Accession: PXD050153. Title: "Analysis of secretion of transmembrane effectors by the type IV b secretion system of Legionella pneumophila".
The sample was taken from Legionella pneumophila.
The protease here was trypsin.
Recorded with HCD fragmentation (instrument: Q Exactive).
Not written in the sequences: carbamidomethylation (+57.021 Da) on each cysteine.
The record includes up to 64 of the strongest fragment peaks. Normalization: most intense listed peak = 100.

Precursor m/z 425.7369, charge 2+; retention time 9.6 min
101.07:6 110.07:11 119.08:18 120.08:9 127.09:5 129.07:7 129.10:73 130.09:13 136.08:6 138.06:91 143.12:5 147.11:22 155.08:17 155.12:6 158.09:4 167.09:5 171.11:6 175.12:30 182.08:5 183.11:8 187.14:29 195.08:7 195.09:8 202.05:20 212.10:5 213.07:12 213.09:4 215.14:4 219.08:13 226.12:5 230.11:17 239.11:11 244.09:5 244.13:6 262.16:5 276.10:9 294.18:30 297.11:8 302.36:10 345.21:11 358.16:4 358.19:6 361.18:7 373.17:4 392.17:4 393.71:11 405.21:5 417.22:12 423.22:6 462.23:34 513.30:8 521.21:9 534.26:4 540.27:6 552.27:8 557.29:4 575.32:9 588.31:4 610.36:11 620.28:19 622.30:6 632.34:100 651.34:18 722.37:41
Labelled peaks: y1 147.11, y2 294.18, y3 423.22, y4 552.27, y5 651.34, y6 722.37, b5 557.29, y1-18 129.10, y1-17 130.09, y3-18 405.21, y4-18 534.26, b2-17 183.11, b5-17 540.27, precursor-17(2+) 417.22, int. VEE 358.16, imm(F) 120.08
Ranking:
#1 KAVEEFK (firm)
Mods: none | Monoisotopic mass: 849.4596 Da | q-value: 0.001 | Precursor neutral mass: 849.459 Da